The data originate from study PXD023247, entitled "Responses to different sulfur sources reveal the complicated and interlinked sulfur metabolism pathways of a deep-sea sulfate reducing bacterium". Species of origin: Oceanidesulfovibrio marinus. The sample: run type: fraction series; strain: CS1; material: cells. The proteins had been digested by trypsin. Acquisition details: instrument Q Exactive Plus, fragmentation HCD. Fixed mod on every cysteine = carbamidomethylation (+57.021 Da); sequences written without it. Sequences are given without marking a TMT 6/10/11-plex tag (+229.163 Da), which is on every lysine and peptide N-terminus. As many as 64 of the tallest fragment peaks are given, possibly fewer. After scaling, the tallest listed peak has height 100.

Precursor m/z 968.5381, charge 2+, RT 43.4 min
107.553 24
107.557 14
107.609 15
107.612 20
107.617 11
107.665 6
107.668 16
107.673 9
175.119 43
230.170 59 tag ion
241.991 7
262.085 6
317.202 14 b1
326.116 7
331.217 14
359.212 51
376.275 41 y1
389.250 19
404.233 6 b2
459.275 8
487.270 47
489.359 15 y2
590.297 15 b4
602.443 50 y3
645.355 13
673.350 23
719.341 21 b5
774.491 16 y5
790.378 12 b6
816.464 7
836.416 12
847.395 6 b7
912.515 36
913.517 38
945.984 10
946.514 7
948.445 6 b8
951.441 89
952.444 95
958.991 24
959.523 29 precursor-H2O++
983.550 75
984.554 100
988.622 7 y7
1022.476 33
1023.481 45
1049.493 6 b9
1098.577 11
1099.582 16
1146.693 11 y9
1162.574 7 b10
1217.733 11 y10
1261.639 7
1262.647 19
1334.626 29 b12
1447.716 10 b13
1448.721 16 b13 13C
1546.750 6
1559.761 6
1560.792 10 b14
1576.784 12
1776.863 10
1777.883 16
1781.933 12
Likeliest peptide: SSGEEAGTTLGDLLK, probability 99%
Modifications: only the fixed ones
Chemical formula: C77[13C]8H144N18[15N]2O30
Calculated monoisotopic mass: 1935.0566 Da
Intensity explained: 28%
Bonds covered: 12 of 14
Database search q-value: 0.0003
From protein: Small ribosomal subunit protein bS1 (DQK91_03295, A0A6P1ZKT8)
Order taken from the database: G3-E4, G11-D12
Probable second peptide in the scan: EQWYDAPPSLETLR (2+, m/z 967.50): y1 175.119, y3 389.250, b2 487.270, b3 673.350, b4 836.416, y8 912.515, b5 951.441, y9 983.550, b6 1022.476, y10 1098.577, y11 1261.639